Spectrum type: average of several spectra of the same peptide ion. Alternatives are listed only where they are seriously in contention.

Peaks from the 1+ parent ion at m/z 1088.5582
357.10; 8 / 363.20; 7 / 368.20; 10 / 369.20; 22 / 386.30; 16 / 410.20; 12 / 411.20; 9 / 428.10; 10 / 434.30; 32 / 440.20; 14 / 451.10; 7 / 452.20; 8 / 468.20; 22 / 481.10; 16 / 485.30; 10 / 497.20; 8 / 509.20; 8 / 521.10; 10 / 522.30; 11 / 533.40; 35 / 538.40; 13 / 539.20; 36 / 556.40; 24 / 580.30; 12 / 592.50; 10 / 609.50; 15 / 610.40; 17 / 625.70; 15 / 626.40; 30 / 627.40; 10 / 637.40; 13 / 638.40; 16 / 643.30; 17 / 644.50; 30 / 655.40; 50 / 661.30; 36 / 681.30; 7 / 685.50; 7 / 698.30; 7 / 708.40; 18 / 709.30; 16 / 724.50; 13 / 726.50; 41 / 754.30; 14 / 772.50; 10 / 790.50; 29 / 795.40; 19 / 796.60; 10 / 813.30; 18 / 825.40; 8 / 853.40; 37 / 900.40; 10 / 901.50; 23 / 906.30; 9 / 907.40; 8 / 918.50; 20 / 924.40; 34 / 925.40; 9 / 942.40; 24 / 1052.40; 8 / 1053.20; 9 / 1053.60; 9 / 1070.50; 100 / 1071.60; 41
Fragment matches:
ion	m/z
y3	363.20
y4	434.30
y5	533.40
y6	661.30
y7	790.50
y8	918.50
b5	556.40
b6	655.40
b7	726.50
b9	942.40
y6-17	644.50
y7-18	772.50
b5-18	538.40
b6-18	637.40
b7-18	708.40
b8-18	795.40
b9-18	924.40
parent-18	1070.50
b8-18 iso1	796.60
b9-18 iso1	925.40
Candidates, best first:
1) AVQEQVASEK, probability 99%
Modified residues: none | Theoretical neutral mass: 1087.5510 Da | Share of listed intensity explained: 47% | Bonds covered: 7 of 9 | From protein: Phosphoenolpyruvate-protein phosphotransferase (ptsI, P08839) | Position in protein: 241-250

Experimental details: Species sampled: Escherichia coli. The method of fragmentation was CID. Fragment masses are of low resolution, good to about 0.5 m/z.